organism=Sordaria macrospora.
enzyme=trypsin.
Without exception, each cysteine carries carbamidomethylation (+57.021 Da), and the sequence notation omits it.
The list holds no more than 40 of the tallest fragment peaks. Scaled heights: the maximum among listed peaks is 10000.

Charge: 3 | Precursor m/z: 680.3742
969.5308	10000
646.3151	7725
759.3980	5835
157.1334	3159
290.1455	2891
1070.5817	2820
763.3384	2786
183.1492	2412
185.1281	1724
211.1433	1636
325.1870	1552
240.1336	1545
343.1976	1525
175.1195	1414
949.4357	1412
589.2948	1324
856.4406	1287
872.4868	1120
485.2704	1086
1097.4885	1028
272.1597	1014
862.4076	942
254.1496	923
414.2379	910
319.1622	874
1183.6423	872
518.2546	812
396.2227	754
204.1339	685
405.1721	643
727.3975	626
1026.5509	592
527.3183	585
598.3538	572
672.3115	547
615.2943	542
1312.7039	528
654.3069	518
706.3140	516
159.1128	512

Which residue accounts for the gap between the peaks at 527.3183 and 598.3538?
The gap comes to 71.0355. The residue that fits is alanine (A), residue mass 71.0371.

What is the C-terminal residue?
Residue: arginine (R).

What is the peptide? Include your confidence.
1. AISALAAEEITPIIGAIDDR, 0.98

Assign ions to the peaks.
ion	m/z
y1	175.1195
y2	290.1455
y3	405.1721
y4	518.2546
y5	589.2948
y6	646.3151
y7	759.3980
y8	872.4868
y9++	485.2704
y12	1312.7039
b2	185.1281
b3	272.1597
b4	343.1976
b6	527.3183
b7	598.3538
b8	727.3975
b9	856.4406
b10	969.5308
b11	1070.5817
b3-H2O	254.1496
b4-H2O	325.1870
a2	157.1334
internal-PI-CO	183.1492
internal-PI	211.1433
Apparently also in the isolation window: GTVLEVLGTAFSVGCQVDGK, 3+, precursor 679.68. Ions: y2 204.1339, y3 319.1622, y6 706.3140, y7 763.3384, y8 862.4076, y9 949.4357